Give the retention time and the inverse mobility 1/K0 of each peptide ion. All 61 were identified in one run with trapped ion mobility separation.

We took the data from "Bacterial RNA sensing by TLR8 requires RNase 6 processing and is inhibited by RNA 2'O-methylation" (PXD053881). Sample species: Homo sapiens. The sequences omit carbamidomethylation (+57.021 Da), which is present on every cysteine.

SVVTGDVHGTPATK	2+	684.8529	11.6	0.977
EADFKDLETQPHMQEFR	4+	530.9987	50.8	0.862
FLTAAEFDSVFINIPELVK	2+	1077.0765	94.8	1.216
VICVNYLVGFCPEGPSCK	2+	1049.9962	78.1	1.174
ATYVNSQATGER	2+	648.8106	9.8	0.926
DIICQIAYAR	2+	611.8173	60.5	0.902
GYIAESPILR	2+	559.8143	48.2	0.874
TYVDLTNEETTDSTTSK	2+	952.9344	35.4	1.112
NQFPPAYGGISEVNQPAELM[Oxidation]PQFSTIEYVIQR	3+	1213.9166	91.4	1.089
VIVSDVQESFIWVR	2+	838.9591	80.8	1.070
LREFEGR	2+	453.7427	8.2	0.772
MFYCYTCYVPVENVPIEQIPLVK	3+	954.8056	88.4	0.999
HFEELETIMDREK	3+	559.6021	51.3	0.839
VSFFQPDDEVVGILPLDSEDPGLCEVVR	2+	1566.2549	91.5	1.460
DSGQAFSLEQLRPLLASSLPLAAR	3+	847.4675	90.1	0.984
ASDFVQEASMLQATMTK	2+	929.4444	78.6	1.127
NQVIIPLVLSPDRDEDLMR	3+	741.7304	80.2	0.903
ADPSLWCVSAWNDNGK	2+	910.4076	73.0	1.062
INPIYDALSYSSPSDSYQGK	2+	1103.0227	73.7	1.197
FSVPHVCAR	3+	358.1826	30.0	0.736
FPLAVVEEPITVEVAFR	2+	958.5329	88.3	1.161
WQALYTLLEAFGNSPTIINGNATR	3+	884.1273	95.0	0.990
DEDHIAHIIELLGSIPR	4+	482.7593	87.7	0.770
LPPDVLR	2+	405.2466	31.4	0.755
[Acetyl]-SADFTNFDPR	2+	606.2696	54.3	0.906
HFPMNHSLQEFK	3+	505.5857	31.6	0.836
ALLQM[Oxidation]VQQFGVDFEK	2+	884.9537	81.9	1.104
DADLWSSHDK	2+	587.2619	20.2	0.886
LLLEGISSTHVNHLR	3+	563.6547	45.1	0.862
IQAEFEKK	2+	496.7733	8.6	0.839
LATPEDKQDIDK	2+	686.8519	11.9	0.955
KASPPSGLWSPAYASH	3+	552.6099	43.5	0.833
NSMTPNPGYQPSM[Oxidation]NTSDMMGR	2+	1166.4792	44.2	1.191
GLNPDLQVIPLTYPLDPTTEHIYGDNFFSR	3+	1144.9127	89.6	1.094
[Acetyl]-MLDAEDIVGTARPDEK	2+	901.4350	70.9	1.133
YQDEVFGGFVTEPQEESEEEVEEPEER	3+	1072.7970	74.1	1.022
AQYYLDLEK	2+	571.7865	7.3	0.928
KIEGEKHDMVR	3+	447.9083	2.8	0.759
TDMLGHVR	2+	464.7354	13.4	0.807
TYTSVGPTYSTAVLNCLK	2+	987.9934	70.4	1.176
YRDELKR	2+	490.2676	3.9	0.817
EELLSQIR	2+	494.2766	40.3	0.830
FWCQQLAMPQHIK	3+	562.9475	55.5	0.848
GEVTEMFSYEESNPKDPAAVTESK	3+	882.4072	58.3	0.938
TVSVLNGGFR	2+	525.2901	42.1	0.833
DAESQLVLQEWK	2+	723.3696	67.3	0.971
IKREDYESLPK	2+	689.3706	14.6	0.973
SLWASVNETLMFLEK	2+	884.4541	92.8	1.088
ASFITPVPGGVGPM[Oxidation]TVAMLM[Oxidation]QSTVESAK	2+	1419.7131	91.0	1.453
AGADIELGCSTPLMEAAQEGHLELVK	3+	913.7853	80.4	1.101
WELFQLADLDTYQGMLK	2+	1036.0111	92.7	1.193
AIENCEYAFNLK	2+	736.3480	53.2	0.993
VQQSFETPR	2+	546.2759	16.2	0.866
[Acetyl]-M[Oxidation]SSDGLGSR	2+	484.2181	14.0	0.807
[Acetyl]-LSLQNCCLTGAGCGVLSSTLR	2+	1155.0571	79.5	1.250
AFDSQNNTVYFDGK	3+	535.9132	80.6	0.747
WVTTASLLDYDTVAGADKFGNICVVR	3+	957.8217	84.7	1.020
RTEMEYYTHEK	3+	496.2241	9.6	0.781
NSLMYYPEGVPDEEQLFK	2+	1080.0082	80.0	1.197
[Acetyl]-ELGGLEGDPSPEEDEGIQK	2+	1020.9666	59.8	1.110
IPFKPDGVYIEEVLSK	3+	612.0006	77.0	0.814